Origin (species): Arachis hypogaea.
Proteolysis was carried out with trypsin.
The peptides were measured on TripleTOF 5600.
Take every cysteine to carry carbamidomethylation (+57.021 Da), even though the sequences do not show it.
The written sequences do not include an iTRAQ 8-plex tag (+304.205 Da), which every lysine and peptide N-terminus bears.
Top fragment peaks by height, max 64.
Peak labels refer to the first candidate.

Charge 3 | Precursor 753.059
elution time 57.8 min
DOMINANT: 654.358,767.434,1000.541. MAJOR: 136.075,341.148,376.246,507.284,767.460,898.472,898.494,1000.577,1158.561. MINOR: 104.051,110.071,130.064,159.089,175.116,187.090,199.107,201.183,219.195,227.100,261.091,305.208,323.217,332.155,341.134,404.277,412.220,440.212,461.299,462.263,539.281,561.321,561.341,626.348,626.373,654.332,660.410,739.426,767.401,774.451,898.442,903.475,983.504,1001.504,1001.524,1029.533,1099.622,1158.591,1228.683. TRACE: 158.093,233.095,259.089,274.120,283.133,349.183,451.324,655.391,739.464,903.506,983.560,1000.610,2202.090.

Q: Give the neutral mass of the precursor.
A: The expression (m/z − 1.00728) × 3 evaluates to 2256.155 Da.

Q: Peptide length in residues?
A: Length: 17 residues.

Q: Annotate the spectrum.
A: 175.12 (y1), 349.18 (y3), 462.26 (y4), 561.34 (y5), 660.41 (y6), 774.45 (y7), 903.48 (y8), 1000.54 (y9), 1099.62 (y10), 376.25 (b1), 507.28 (b2), 654.36 (b3), 767.43 (b4), 898.49 (b5), 1029.53 (b6), 1158.56 (b7), 158.09 (y1-NH3), 332.16 (y3-NH3), 983.50 (y9-NH3), 626.37 (a3), 1001.52 (a6), 199.11 (int. PE-CO), 227.10 (int. PE), 233.10 (int. ME-CO), 261.09 (int. ME), 440.21 (int. VPEN), 539.28 (int. PENVV), 104.05 (immonium M)

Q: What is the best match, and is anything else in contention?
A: AMFLMMEVPENVVLSSR (99%)

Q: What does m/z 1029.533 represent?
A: m/z 1029.533 is identified as b6, representing the first 6 residues (AMFLMM), charge 1+.

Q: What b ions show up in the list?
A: b1, b2, b3, b4, b5, b6 and b7.